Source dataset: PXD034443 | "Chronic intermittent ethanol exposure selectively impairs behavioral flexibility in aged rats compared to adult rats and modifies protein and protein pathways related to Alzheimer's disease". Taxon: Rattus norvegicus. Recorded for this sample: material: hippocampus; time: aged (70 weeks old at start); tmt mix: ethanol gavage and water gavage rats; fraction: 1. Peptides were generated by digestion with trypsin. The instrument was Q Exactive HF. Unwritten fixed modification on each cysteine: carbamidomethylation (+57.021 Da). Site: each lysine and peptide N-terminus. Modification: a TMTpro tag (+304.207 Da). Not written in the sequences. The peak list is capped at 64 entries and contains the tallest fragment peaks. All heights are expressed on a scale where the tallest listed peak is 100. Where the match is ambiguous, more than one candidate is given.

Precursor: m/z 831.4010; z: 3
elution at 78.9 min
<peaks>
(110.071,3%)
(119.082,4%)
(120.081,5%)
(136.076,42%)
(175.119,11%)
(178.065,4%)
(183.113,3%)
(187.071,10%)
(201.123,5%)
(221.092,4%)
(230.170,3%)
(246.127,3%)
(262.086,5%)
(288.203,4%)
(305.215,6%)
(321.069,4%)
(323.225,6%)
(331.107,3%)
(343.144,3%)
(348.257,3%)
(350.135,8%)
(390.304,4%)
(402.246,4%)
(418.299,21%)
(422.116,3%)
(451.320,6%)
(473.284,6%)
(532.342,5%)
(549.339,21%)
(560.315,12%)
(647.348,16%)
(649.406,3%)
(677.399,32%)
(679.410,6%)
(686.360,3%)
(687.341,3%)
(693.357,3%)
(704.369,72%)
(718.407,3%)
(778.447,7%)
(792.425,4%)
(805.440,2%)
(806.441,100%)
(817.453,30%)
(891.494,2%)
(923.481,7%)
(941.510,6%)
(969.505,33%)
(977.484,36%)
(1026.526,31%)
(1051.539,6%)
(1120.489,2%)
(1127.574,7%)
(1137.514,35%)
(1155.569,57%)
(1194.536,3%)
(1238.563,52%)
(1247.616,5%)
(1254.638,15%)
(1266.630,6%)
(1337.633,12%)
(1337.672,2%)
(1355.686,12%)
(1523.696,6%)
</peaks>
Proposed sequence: IMQEYGEVTCCLGSSANLR (confidence 99%)
Precursor error: -0.7 ppm | Explained intensity: 88% | Backbone bonds with an ion: 18 of 18 | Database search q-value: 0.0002 | Order taken from the database: none
What each peak is: y1 (175.119) | y2 (288.203) | y3 (402.246) | y4 (473.284) | y5 (560.315) | y6 (647.348) | y7 (704.369) | y8 (817.453) | y9 (977.484) | y10 (1137.514) | y11 (1238.563) | y12 (1337.633) | y14 (1523.696) | b1 (418.299) | b2 (549.339) | b3 (677.399) | b4 (806.441) | b5 (969.505) | b6 (1026.526) | b7 (1155.569) | b8 (1254.638) | b9 (1355.686) | y7-18 (686.360) | y7-17 (687.341) | y10-17 (1120.489) | b9-18 (1337.672) | a1 (390.304) | a3 (649.406) | a4 (778.447) | a5 (941.510) | a7 (1127.574) | int(VT-18) (183.113) | int(GE) (187.071) | int(VT) (201.123) | int(YG) (221.092) | int(TC) (262.086) | int(CC) (321.069) | int(EYG) (350.135) | int(TCC) (422.116) | immonium Y (136.076) | whole tag (305.215)